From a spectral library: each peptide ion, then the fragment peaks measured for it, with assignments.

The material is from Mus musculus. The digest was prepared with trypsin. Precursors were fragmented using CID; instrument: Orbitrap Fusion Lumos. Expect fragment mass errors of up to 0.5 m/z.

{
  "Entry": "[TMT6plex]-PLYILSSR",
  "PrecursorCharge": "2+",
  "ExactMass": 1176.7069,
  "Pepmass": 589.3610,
  "mzs": [175.04, 188.05, 229.37, 230.13, 231.13, 245.22, 248.06, 262.18, 296.13, 297.08, 314.14, 315.07, 332.20, 349.29, 376.22, 377.22, 412.31, 415.27, 427.36, 440.29, 445.39, 450.03, 458.88, 462.24, 474.42, 475.28, 482.81, 485.41, 486.67, 502.29, 515.44, 517.03, 528.07, 529.49, 532.76, 536.85, 539.53, 544.18, 544.98, 545.75, 550.29, 554.37, 556.60, 558.32, 559.93, 561.18, 562.46, 565.23, 566.30, 567.28, 568.35, 571.41, 572.33, 573.13, 574.50, 575.39, 576.38, 577.15, 580.43, 582.78, 583.43, 603.35, 610.37, 658.81, 659.62, 660.98, 688.37, 695.61, 716.32, 717.24, 732.92, 738.43, 749.39, 785.08, 801.39, 828.78, 829.39, 830.43, 851.50, 888.62, 898.41, 916.45, 931.40, 947.90, 948.50, 949.42, 950.32, 967.30, 975.45, 985.48, 986.74, 1002.47, 1003.50, 1004.74, 1019.45, 1020.44, 1021.48, 1022.47, 1023.49, 1024.50],
  "intensities": [52, 55, 29, 420, 29, 62, 27, 27, 28, 27, 39, 30, 125, 47, 191, 55, 150, 41, 27, 324, 115, 39, 43, 117, 30, 30, 26, 36, 38, 36, 37, 39, 28, 41, 61, 30, 58, 44, 245, 32, 107, 85, 34, 27, 63, 68, 60, 119, 30, 35, 141, 147, 143, 49, 431, 265, 32, 28, 1000, 37, 41, 496, 29, 40, 69, 78, 38, 40, 711, 110, 46, 449, 38, 27, 50, 29, 633, 90, 141, 29, 127, 268, 36, 33, 823, 73, 27, 32, 31, 190, 29, 119, 86, 35, 425, 576, 339, 461, 359, 57],
  "label": ["y(1)", "", "", "", "", "", "", "y(2)", "", "", "", "", "y(3)-17", "y(3)", "", "", "a(2)", "", "", "b(2)", "", "", "", "y(4)", "", "", "", "", "", "", "", "", "", "", "", "", "", "", "", "", "", "", "", "y(5)-17", "", "", "", "", "", "", "", "", "", "", "", "", "", "", "p-18(2+)", "", "", "b(3)", "", "", "", "", "", "", "b(4)", "b(4) iso1", "", "y(6)", "", "", "", "", "b(5)", "b(5) iso1", "y(7)", "", "", "b(6)", "", "", "", "", "", "", "", "b(7)-18", "", "", "", "", "", "", "", "", "", ""]
}
Probability: 0.99

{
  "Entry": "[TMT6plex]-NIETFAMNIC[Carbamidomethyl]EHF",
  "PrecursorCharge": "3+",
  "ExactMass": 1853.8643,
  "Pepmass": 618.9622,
  "mzs": [303.15, 321.25, 335.34, 344.05, 376.24, 408.70, 410.19, 414.17, 417.82, 426.96, 432.33, 444.25, 453.30, 457.14, 458.67, 462.19, 467.22, 473.35, 475.71, 489.33, 502.69, 504.33, 509.83, 511.27, 518.77, 542.63, 545.45, 546.51, 547.95, 551.67, 552.54, 553.18, 558.08, 562.45, 563.86, 564.46, 565.34, 566.44, 567.27, 570.21, 572.53, 574.21, 575.35, 576.56, 581.58, 583.19, 585.01, 586.33, 588.03, 589.73, 591.20, 592.26, 594.12, 596.33, 597.28, 598.26, 599.39, 601.06, 602.27, 603.63, 604.70, 605.61, 606.43, 607.36, 608.31, 609.86, 623.43, 631.76, 632.37, 635.21, 640.21, 641.32, 656.55, 669.43, 687.37, 692.34, 703.71, 705.35, 712.17, 714.06, 722.26, 777.12, 800.97, 802.12, 819.42, 834.32, 835.28, 845.51, 852.38, 905.38, 906.42, 923.36, 933.27, 950.49, 1004.20, 1021.25, 1036.40, 1102.57, 1150.60, 1215.55],
  "intensities": [80, 125, 52, 49, 110, 457, 77, 54, 330, 45, 136, 59, 928, 48, 78, 220, 117, 152, 262, 53, 98, 45, 64, 182, 1000, 48, 48, 47, 61, 167, 46, 79, 74, 116, 108, 73, 45, 51, 90, 73, 46, 157, 752, 131, 53, 96, 164, 213, 78, 125, 116, 992, 114, 148, 112, 147, 88, 286, 189, 228, 233, 96, 53, 598, 422, 519, 64, 95, 861, 49, 59, 444, 45, 233, 384, 65, 136, 372, 61, 57, 46, 64, 60, 137, 668, 282, 53, 304, 45, 653, 83, 76, 152, 470, 86, 136, 170, 116, 55, 134],
  "label": ["y(2)", "", "", "", "", "", "y(6)(2+)", "y(3)-18", "", "", "y(3)", "b(6)-18(2+)", "b(6)(2+)", "", "", "", "", "", "y(7)(2+)", "", "", "", "b(7)-18(2+)", "y(8)(2+)", "b(7)(2+)", "", "", "", "", "", "", "", "", "", "", "", "", "", "", "", "", "y(4)-18", "", "", "", "", "y(9)(2+)", "b(3)", "", "", "", "y(4)", "", "", "", "", "", "", "", "", "", "", "", "", "", "", "", "", "b(9)(2+)", "y(10)(2+)", "", "", "", "b(4)-18", "b(4)", "", "", "y(5)", "", "", "", "", "", "", "y(6)", "b(5)", "b(5) iso1", "b(12)(2+)", "", "b(6)", "b(6) iso1", "", "", "y(7)", "", "", "b(7)", "", "b(8)", ""]
}
Probability: 0.99

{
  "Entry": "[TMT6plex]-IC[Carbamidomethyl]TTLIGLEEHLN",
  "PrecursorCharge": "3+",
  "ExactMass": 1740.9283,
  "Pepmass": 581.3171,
  "mzs": [246.16, 335.25, 344.10, 344.73, 376.29, 377.58, 383.29, 400.93, 402.34, 406.48, 409.98, 415.16, 463.16, 466.55, 468.22, 481.71, 489.38, 495.00, 496.18, 512.17, 513.23, 514.35, 516.12, 519.65, 523.95, 524.73, 530.13, 532.43, 538.03, 539.07, 540.33, 542.76, 544.13, 546.11, 548.76, 549.54, 551.14, 551.91, 553.84, 554.78, 555.82, 556.78, 557.62, 558.87, 560.03, 561.13, 563.75, 565.66, 566.68, 567.80, 570.07, 572.92, 575.19, 576.13, 606.46, 612.18, 613.06, 615.65, 616.33, 624.10, 628.49, 634.66, 641.26, 642.32, 644.16, 650.01, 657.21, 666.39, 680.48, 681.27, 687.29, 688.23, 696.51, 697.97, 705.23, 706.40, 749.43, 754.25, 755.29, 758.12, 793.23, 794.20, 798.32, 804.98, 805.91, 811.28, 812.31, 813.47, 818.30, 819.38, 820.33, 874.42, 875.05, 908.78, 924.40, 925.33, 931.28, 932.42, 988.35, 989.41],
  "intensities": [23, 30, 34, 26, 130, 44, 46, 277, 26, 76, 133, 26, 208, 433, 35, 26, 46, 436, 49, 132, 84, 25, 34, 67, 31, 44, 26, 26, 40, 25, 42, 39, 23, 67, 43, 26, 133, 260, 39, 83, 27, 24, 41, 54, 79, 93, 121, 414, 149, 54, 710, 283, 36, 51, 43, 23, 33, 34, 86, 24, 26, 26, 178, 98, 35, 49, 25, 23, 42, 37, 63, 27, 274, 50, 76, 55, 214, 118, 79, 23, 41, 40, 27, 64, 1000, 317, 300, 36, 294, 180, 27, 30, 26, 29, 44, 61, 36, 71, 45, 69],
  "label": ["", "", "", "", "", "", "", "", "", "", "", "", "y(8)(2+)", "b(6)(2+)", "", "", "", "b(7)(2+)", "", "y(4)", "", "", "", "", "", "", "", "", "", "", "", "", "", "", "", "", "b(8)(2+)", "", "", "", "", "", "", "", "", "", "", "", "", "", "y(10)(2+)", "", "", "", "", "", "", "", "b(9)(2+)", "", "", "", "y(5)", "y(5) iso1", "", "", "", "", "", "", "b(4)-18", "b(4)-18 iso1", "", "", "b(4)", "", "", "y(6)", "", "", "", "", "", "", "b(12)(2+)", "y(7)", "", "", "b(5)", "b(5) iso1", "", "", "", "", "y(8)", "", "", "", "", ""]
}
Probability: 0.99

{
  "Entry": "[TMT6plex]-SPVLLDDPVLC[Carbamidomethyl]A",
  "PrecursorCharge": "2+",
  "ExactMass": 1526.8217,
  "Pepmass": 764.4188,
  "mzs": [231.96, 250.12, 274.17, 317.13, 363.20, 376.26, 410.35, 439.19, 470.12, 477.21, 513.36, 533.85, 535.22, 536.23, 540.18, 559.25, 569.44, 574.32, 576.35, 583.30, 584.07, 585.29, 622.66, 625.29, 626.45, 630.69, 636.21, 637.29, 639.78, 648.35, 649.01, 674.26, 675.44, 686.20, 696.95, 700.24, 701.06, 705.80, 707.21, 709.94, 710.76, 711.84, 717.23, 717.88, 718.79, 719.77, 720.70, 722.05, 722.72, 723.59, 734.24, 736.55, 738.51, 739.57, 740.89, 746.20, 747.37, 749.19, 751.15, 752.57, 755.39, 778.42, 783.67, 787.22, 788.08, 789.15, 792.18, 799.92, 813.16, 818.97, 822.00, 826.88, 836.03, 850.63, 852.04, 854.41, 861.63, 884.04, 888.42, 902.30, 926.52, 937.06, 937.83, 938.69, 958.23, 962.63, 968.77, 969.50, 1015.42, 1016.60, 1031.51, 1072.51, 1073.38, 1165.63, 1166.59, 1167.46, 1211.56, 1256.52, 1278.23, 1278.89],
  "intensities": [25, 162, 43, 31, 151, 41, 19, 21, 49, 23, 196, 133, 20, 30, 21, 193, 33, 23, 19, 394, 40, 19, 60, 46, 161, 35, 24, 18, 925, 98, 24, 303, 29, 20, 73, 58, 22, 48, 26, 73, 65, 25, 20, 18, 19, 1000, 99, 26, 24, 22, 22, 70, 33, 285, 24, 117, 20, 24, 30, 37, 83, 27, 38, 24, 29, 149, 27, 28, 20, 20, 23, 54, 27, 21, 25, 273, 25, 29, 26, 103, 22, 26, 94, 20, 27, 30, 39, 333, 167, 22, 22, 31, 21, 529, 23, 21, 36, 18, 22, 793],
  "label": ["", "y(2)", "", "b(1)", "y(3)", "", "", "", "", "", "b(3)", "", "", "", "", "y(5)", "", "", "", "", "", "", "", "", "b(4)", "", "", "", "", "", "", "y(6)", "y(6) iso1", "", "", "", "", "", "", "", "", "", "", "", "", "", "", "", "", "", "", "", "", "b(5)", "", "", "", "", "", "", "p-18(2+)", "", "", "", "", "y(7)", "", "", "", "", "", "", "", "", "", "b(6)", "", "", "", "y(8)", "", "", "", "", "", "", "", "b(7)", "y(9)", "y(9) iso1", "", "", "", "b(9)", "b(9) iso1", "", "y(11)", "", "", "b(10)"]
}
Probability: 0.99

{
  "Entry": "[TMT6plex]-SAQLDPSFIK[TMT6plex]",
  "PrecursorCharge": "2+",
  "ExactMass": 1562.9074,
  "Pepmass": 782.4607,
  "mzs": [230.10, 317.24, 360.22, 376.27, 388.24, 488.33, 489.36, 516.29, 601.34, 629.37, 636.25, 647.34, 703.95, 720.30, 723.44, 726.51, 737.49, 743.31, 744.33, 745.16, 750.40, 755.60, 761.29, 761.93, 764.42, 767.67, 773.48, 802.39, 820.45, 825.74, 861.98, 917.41, 928.38, 935.44, 947.23, 1048.51, 1075.51, 1159.49, 1176.60, 1188.53, 1189.20, 1235.67, 1247.71, 1334.81, 1405.83, 1406.87, 1408.73, 1409.81],
  "intensities": [12, 25, 13, 98, 31, 19, 43, 88, 14, 75, 29, 16, 11, 13, 12, 14, 10, 18, 893, 105, 24, 12, 13, 20, 13, 71, 125, 19, 1000, 10, 11, 14, 18, 70, 12, 40, 26, 10, 17, 46, 10, 14, 23, 21, 37, 54, 26, 39],
  "label": ["", "b(1)", "a(2)", "y(1)", "b(2)", "", "y(2)", "b(3)", "", "b(4)", "y(3)", "", "", "", "y(4)", "", "", "", "b(5)", "b(5) iso1", "", "", "", "", "", "", "p-18(2+)", "", "y(5)", "", "", "", "", "y(6)", "", "y(7)", "b(8)", "", "", "b(9)", "", "", "y(9)", "", "", "", "", ""]
}
Probability: 0.99